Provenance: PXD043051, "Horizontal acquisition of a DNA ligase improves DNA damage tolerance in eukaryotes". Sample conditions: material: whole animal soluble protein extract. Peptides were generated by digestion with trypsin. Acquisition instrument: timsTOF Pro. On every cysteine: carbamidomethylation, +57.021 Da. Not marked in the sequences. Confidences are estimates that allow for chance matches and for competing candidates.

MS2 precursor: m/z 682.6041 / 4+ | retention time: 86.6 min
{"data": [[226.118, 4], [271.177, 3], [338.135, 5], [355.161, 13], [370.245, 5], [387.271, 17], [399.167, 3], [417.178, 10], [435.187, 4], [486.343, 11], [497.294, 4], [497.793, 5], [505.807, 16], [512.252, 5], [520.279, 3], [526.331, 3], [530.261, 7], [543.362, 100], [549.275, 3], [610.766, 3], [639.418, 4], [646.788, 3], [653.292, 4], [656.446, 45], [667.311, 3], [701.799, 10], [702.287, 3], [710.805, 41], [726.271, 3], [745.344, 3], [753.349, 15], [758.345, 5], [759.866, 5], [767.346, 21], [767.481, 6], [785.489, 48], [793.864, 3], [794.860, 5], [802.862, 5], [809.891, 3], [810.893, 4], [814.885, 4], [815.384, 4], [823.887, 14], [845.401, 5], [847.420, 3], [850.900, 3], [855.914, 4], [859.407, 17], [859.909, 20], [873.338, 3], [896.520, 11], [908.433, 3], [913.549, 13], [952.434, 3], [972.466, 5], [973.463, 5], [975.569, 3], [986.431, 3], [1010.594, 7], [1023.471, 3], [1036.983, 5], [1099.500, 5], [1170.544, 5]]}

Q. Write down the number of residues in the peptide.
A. Its length is 24 residues.

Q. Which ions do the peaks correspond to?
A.
  226.12 internal-PQ
  271.18 y2-NH3
  355.16 internal-PQE
  370.25 y3-NH3
  387.27 y3
  417.18 b4-H2O
  435.19 b4
  486.34 y4
  497.29 y9-NH3^2
  505.81 y9^2
  526.33 y5-NH3
  530.26 b5-H2O
  543.36 y5
  639.42 y6-NH3
  653.29 b11^2
  656.45 y6
  701.80 b12-H2O^2
  702.29 b12-NH3^2
  710.81 b12^2
  758.35 b13-H2O^2
  767.35 b13^2
  767.48 y7-H2O
  785.49 y7
  814.89 b14-H2O^2
  815.38 b14-H2O^2 13C
  823.89 b14^2
  850.90 b15-NH3^2
  859.41 b15^2
  859.91 b15^2 13C
  896.52 y8-NH3
  913.55 y8
  1010.59 y9

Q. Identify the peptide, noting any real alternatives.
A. EAFSLFDKDHDDIIAPQELGVVLR, probability 99%